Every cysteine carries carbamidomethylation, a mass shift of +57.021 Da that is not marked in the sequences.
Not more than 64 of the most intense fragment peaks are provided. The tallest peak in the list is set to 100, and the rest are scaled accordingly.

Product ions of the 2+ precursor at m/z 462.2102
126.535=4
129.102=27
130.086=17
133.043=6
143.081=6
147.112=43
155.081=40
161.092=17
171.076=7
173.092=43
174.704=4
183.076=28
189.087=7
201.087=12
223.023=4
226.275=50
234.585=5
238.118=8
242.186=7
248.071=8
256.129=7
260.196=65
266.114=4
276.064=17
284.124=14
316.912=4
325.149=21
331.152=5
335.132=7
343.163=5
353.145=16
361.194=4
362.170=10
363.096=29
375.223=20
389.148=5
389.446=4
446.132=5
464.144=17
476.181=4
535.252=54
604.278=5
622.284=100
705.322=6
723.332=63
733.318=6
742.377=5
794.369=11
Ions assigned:
- 147.11: y1
- 260.20: y2
- 375.22: y3
- 535.25: y4
- 622.28: y5
- 723.33: y6
- 362.17: y6 2+
- 794.37: y7
- 201.09: b2
- 129.10: y1-H2O
- 130.09: y1-NH3
- 242.19: y2-H2O
- 604.28: y5-H2O
- 705.32: y6-H2O
- 183.08: b2-H2O
- 284.12: b3-H2O
- 173.09: a2
- 161.09: int TS-CO
- 171.08: int TS-H2O
- 189.09: int TS
- 248.07: int SC
- 276.06: int CD
- 363.10: int SCD
- 389.15: int CDL
- 464.14: int TSCD
- 476.18: int SCDL
- 133.04: imm C(cam)
Leading candidate: EATSCDLK (prob. 99%)
Formula: C36H62N10O16S
Theoretical neutral mass: 922.4066 Da
Error: -0.8 ppm
Intensity explained: 75%
Cleavages seen: 7 of 7
Source protein: Small ribosomal subunit protein eS1 (CHLREDRAFT_168484, A8HS48)
Position in protein: 175-182
Protein's organism: Chlamydomonas reinhardtii

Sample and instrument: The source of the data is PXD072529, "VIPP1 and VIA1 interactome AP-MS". Species in the dataset: Synechocystis sp. PCC 6803 and Chlamydomonas reinhardtii. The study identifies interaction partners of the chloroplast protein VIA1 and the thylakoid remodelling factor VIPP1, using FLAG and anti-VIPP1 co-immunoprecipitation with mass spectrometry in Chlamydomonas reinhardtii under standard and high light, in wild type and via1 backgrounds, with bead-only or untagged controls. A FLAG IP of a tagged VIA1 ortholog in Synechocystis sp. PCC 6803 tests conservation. Experimental condition: extract: co-immunoprecipitation eluate, in-gel trypsin digest. Digestion enzyme: trypsin. Fragmentation was done with HCD.